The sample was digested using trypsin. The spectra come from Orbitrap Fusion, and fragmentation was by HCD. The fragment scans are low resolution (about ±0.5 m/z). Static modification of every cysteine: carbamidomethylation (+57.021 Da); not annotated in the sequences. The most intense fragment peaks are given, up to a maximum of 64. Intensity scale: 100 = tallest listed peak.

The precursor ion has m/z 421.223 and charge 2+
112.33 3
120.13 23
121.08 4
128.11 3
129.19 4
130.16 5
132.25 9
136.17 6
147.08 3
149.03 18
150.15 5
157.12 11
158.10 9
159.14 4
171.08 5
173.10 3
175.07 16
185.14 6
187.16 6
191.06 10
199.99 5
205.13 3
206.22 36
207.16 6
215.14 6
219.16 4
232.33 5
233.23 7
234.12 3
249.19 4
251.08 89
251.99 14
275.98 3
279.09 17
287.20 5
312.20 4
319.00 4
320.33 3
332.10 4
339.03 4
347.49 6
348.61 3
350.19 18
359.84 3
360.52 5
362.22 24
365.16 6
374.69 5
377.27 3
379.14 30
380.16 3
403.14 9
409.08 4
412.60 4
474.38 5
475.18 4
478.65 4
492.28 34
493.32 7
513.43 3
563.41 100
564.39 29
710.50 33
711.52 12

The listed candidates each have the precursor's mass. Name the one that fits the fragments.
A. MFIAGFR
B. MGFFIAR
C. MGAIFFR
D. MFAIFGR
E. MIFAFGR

D. Tally of matched b and y ions: 5 for A, 2 for B, 2 for C, 8 for D and 4 for E.

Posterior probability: 99%
Peak identities:
120.13	Imm-F
157.12	y1-H2O
175.07	y1
215.14	y2-NH3
251.08	a2
279.09	b2
332.10	b3-H2O
350.19	b3
362.22	y3-NH3
379.14	y3
380.16	y3 iso1
492.28	y4
493.32	y4 iso1
563.41	y5
564.39	y5 iso1
710.50	y6
711.52	y6 iso1